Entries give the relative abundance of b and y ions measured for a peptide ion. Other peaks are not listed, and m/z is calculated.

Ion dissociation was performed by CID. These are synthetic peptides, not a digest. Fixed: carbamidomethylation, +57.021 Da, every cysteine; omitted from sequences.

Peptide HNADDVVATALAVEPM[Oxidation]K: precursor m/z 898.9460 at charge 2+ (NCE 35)
391.201 ... 56.01% y(3)
438.173 ... 36.01% b(4)
520.244 ... 24.00% y(4)
553.200 ... 32.01% b(5)
554.275 ... 8.00% b(11)^2
619.312 ... 16.00% y(5)
652.269 ... 48.00% b(6)
690.349 ... 39.99% y(6)
751.337 ... 56.01% b(7)
752.376 ... 12.00% b(15)^2
803.433 ... 28.00% y(7)
822.374 ... 36.01% b(8)
874.470 ... 32.01% y(8)
923.422 ... 20.00% b(9)
975.518 ... 43.99% y(9)
994.459 ... 32.01% b(10)
1046.555 ... 79.98% y(10)
1107.543 ... 43.99% b(11)
1145.623 ... 75.98% y(11)
1178.580 ... 36.01% b(12)
1244.692 ... 39.99% y(12)
1277.648 ... 79.98% b(13)
1359.719 ... 24.00% y(13)
1406.691 ... 100.00% b(14)
1474.746 ... 20.00% y(14)
1545.783 ... 48.00% y(15)
1659.826 ... 16.00% y(16)

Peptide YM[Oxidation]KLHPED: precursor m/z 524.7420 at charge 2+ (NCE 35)
263.087 ... 2.78% y(2)
311.106 ... 11.11% b(2)
360.140 ... 100.00% y(3)
369.693 ... 2.78% y(6)^2
439.201 ... 4.17% b(3)
443.210 ... 9.72% y(7)^2
458.223 ... 51.37% b(7)^2
497.199 ... 12.50% y(4)
552.285 ... 9.72% b(4)
610.283 ... 9.72% y(5)
689.344 ... 97.22% b(5)
738.378 ... 41.67% y(6)
786.397 ... 1.39% b(6)
885.413 ... 2.78% y(7)

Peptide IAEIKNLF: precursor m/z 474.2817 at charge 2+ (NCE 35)
166.086 ... 21.00% y(1)
185.128 ... 38.99% b(2)
279.170 ... 3.00% y(2)
314.171 ... 18.99% b(3)
382.221 ... 6.00% y(6)^2
391.742 ... 7.00% b(7)^2
393.213 ... 2.00% y(3)
417.740 ... 3.00% y(7)^2
427.255 ... 12.00% b(4)
521.308 ... 23.00% y(4)
555.350 ... 1.00% b(5)
634.392 ... 32.01% y(5)
669.393 ... 6.00% b(6)
763.435 ... 100.00% y(6)
782.477 ... 45.00% b(7)
834.472 ... 22.00% y(7)

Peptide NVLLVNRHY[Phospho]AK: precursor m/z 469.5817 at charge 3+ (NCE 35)
214.119 ... 9.00% b(2)
327.203 ... 4.00% b(3)
434.695 ... 6.00% y(6)^2
440.287 ... 1.00% b(4)
484.229 ... 7.00% y(7)^2
540.771 ... 18.99% y(8)^2
595.298 ... 1.00% b(9)^2
597.313 ... 100.00% y(9)^2
598.238 ... 58.01% y(4)
646.847 ... 2.00% y(10)^2

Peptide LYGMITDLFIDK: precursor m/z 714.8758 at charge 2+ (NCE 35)
262.140 ... 7.00% y(2)
277.155 ... 14.00% b(2)
334.176 ... 22.00% b(3)
375.224 ... 8.00% y(3)
465.217 ... 15.00% b(4)
522.292 ... 15.00% y(4)
548.291 ... 3.00% y(9)^2
576.802 ... 2.00% y(10)^2
578.301 ... 18.99% b(5)
635.376 ... 10.00% y(5)
658.334 ... 14.00% y(11)^2
679.348 ... 6.00% b(6)
750.403 ... 18.01% y(6)
794.375 ... 6.00% b(7)
851.451 ... 85.01% y(7)
907.459 ... 7.00% b(8)
964.535 ... 71.00% y(8)
1054.528 ... 7.00% b(9)
1095.575 ... 10.00% y(9)
1152.597 ... 100.00% y(10)
1167.612 ... 9.00% b(10)
1282.639 ... 4.00% b(11)
1315.660 ... 4.00% y(11)

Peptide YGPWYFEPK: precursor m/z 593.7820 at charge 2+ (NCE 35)
221.092 ... 1.00% b(2)
244.166 ... 6.00% y(2)
373.208 ... 2.00% y(3)
483.740 ... 100.00% y(7)^2
504.224 ... 2.00% b(4)
512.250 ... 7.00% y(8)^2
520.277 ... 8.00% y(4)
667.287 ... 4.00% b(5)
683.340 ... 11.00% y(5)
814.356 ... 3.00% b(6)
869.419 ... 4.00% y(6)
943.398 ... 5.00% b(7)
966.472 ... 6.00% y(7)
1023.493 ... 4.00% y(8)

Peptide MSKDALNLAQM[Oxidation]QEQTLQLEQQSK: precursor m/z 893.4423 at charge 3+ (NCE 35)
310.156 ... 2.00% y(5)^2
347.175 ... 2.00% b(3)
362.203 ... 11.00% y(3)
430.727 ... 3.00% y(7)^2
437.229 ... 1.00% b(8)^2
462.202 ... 5.00% b(4)
472.747 ... 13.00% b(9)^2
487.269 ... 2.00% y(8)^2
490.262 ... 22.00% y(4)
533.239 ... 11.00% b(5)
536.776 ... 2.00% b(10)^2
601.822 ... 10.00% y(10)^2
610.294 ... 4.00% b(11)^2
619.305 ... 64.01% y(5)
646.323 ... 30.00% b(6)
666.344 ... 8.00% y(11)^2
674.323 ... 6.00% b(12)^2
730.373 ... 16.00% y(12)^2
732.389 ... 75.00% y(6)
738.845 ... 22.00% b(13)^2
760.366 ... 18.01% b(7)
802.874 ... 22.00% b(14)^2
803.891 ... 38.99% y(13)^2
853.398 ... 23.00% b(15)^2
860.447 ... 100.00% y(7)
867.920 ... 52.00% y(14)^2
873.450 ... 50.00% b(8)
903.439 ... 7.00% y(15)^2
909.940 ... 11.00% b(16)^2
944.487 ... 29.00% b(9)
959.981 ... 26.00% y(16)^2
973.531 ... 60.99% y(8)
1017.002 ... 20.00% y(17)^2
1030.511 ... 33.01% b(18)^2
1072.546 ... 21.00% b(10)
1073.544 ... 23.00% y(18)^2
1074.579 ... 50.00% y(9)
1095.032 ... 31.01% b(19)^2
1109.063 ... 3.00% y(19)^2
1159.062 ... 21.00% b(20)^2
1166.576 ... 4.00% y(20)^2
1202.638 ... 35.01% y(10)
1219.581 ... 11.00% b(11)
1223.091 ... 27.00% b(21)^2
1230.624 ... 4.00% y(21)^2
1266.607 ... 18.99% b(22)^2
1274.140 ... 2.00% y(22)^2
1331.680 ... 12.00% y(11)
1347.640 ... 7.00% b(12)
1459.739 ... 7.00% y(12)
1476.682 ... 6.00% b(13)
1606.774 ... 4.00% y(13)
1818.872 ... 1.00% b(16)

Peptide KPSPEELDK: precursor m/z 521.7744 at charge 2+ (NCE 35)
226.155 ... 19.36% b(2)
262.140 ... 6.45% y(2)
365.685 ... 3.23% y(6)^2
375.224 ... 12.90% y(3)
409.201 ... 6.45% y(7)^2
457.727 ... 33.86% y(8)^2
504.266 ... 22.58% y(4)
539.282 ... 4.84% b(5)
633.309 ... 1.61% y(5)
668.325 ... 12.90% b(6)
730.362 ... 30.64% y(6)
781.409 ... 11.29% b(7)
817.394 ... 41.94% y(7)
896.436 ... 33.86% b(8)
914.447 ... 100.00% y(8)

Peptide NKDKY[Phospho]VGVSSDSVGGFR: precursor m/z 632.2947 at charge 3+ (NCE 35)
243.145 ... 5.00% b(2)
311.669 ... 1.00% y(6)^2
322.187 ... 5.00% y(2)
358.172 ... 4.00% b(3)
365.152 ... 4.00% b(5)^2
369.182 ... 2.00% y(7)^2
379.209 ... 21.00% y(3)
412.698 ... 3.00% y(8)^2
414.686 ... 12.00% b(6)^2
436.230 ... 100.00% y(4)
443.197 ... 24.00% b(7)^2
456.215 ... 11.00% y(9)^2
486.267 ... 12.00% b(4)
492.731 ... 81.98% b(8)^2
505.749 ... 5.00% y(10)^2
534.259 ... 5.00% y(11)^2
535.299 ... 33.01% y(5)
536.247 ... 64.99% b(9)^2
579.763 ... 26.00% b(10)^2
583.794 ... 8.00% y(12)^2
622.331 ... 54.00% y(6)
637.277 ... 4.00% b(11)^2
680.793 ... 38.99% b(12)^2
705.308 ... 1.00% y(13)^2
729.297 ... 3.00% b(5)
730.327 ... 38.99% b(13)^2
737.358 ... 52.00% y(7)
758.838 ... 37.01% b(14)^2
769.356 ... 7.00% y(14)^2
787.348 ... 10.00% b(15)^2
824.390 ... 68.99% y(8)
826.869 ... 24.00% y(15)^2
828.365 ... 15.00% b(6)
860.883 ... 18.99% b(16)^2
885.387 ... 18.01% b(7)
890.917 ... 2.00% y(16)^2
911.422 ... 91.99% y(9)
984.455 ... 26.00% b(8)
1010.490 ... 5.00% y(10)
1067.512 ... 9.00% y(11)
1071.487 ... 3.00% b(9)
1166.580 ... 1.00% y(12)

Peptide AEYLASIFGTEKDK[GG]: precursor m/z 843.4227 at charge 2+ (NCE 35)
261.156 ... 6.00% y(1)
364.150 ... 9.00% b(3)
376.183 ... 11.00% y(2)
469.733 ... 2.00% y(7)^2
477.234 ... 8.00% b(4)
504.278 ... 17.00% y(3)
548.271 ... 13.00% b(5)
569.791 ... 2.00% y(9)^2
605.309 ... 4.00% y(10)^2
633.320 ... 13.00% y(4)
635.304 ... 8.00% b(6)
655.835 ... 4.00% b(12)^2
661.851 ... 8.00% y(11)^2
713.348 ... 3.00% b(13)^2
734.368 ... 21.00% y(5)
743.383 ... 21.00% y(12)^2
748.388 ... 10.00% b(7)
791.389 ... 66.99% y(6)
807.904 ... 9.00% y(13)^2
895.456 ... 7.00% b(8)
938.458 ... 100.00% y(7)
952.477 ... 3.00% b(9)
1051.542 ... 18.99% y(8)
1053.525 ... 4.00% b(10)
1138.574 ... 41.99% y(9)
1182.568 ... 3.00% b(11)
1209.611 ... 27.00% y(10)
1310.663 ... 3.00% b(12)
1322.695 ... 5.00% y(11)
1425.690 ... 18.99% b(13)
1485.758 ... 1.00% y(12)

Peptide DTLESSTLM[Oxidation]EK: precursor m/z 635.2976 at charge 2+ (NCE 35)
217.082 ... 4.08% b(2)
276.155 ... 7.14% y(2)
319.165 ... 2.04% y(5)^2
330.166 ... 9.19% b(3)
423.191 ... 32.64% y(3)
459.209 ... 34.69% b(4)
470.718 ... 3.06% y(8)^2
527.260 ... 42.85% y(9)^2
536.275 ... 21.42% y(4)
546.241 ... 18.37% b(5)
577.784 ... 3.06% y(10)^2
724.355 ... 38.77% y(6)
734.320 ... 8.16% b(7)
811.387 ... 100.00% y(7)
847.404 ... 13.27% b(8)
940.429 ... 54.10% y(8)
994.440 ... 12.24% b(9)
1053.513 ... 13.27% y(9)
1123.482 ... 8.16% b(10)

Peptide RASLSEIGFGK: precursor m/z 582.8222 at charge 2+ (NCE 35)
204.134 ... 5.00% y(2)
228.146 ... 3.00% b(2)
351.203 ... 4.00% y(3)
408.224 ... 10.00% y(4)
469.253 ... 8.00% y(9)^2
481.259 ... 2.00% b(9)^2
504.772 ... 14.00% y(10)^2
509.769 ... 2.00% b(10)^2
521.308 ... 10.00% y(5)
644.336 ... 16.00% b(6)
737.383 ... 1.00% y(7)
757.420 ... 7.00% b(7)
814.442 ... 11.00% b(8)
937.499 ... 100.00% y(9)
961.510 ... 12.00% b(9)
1008.536 ... 2.00% y(10)
1018.532 ... 10.00% b(10)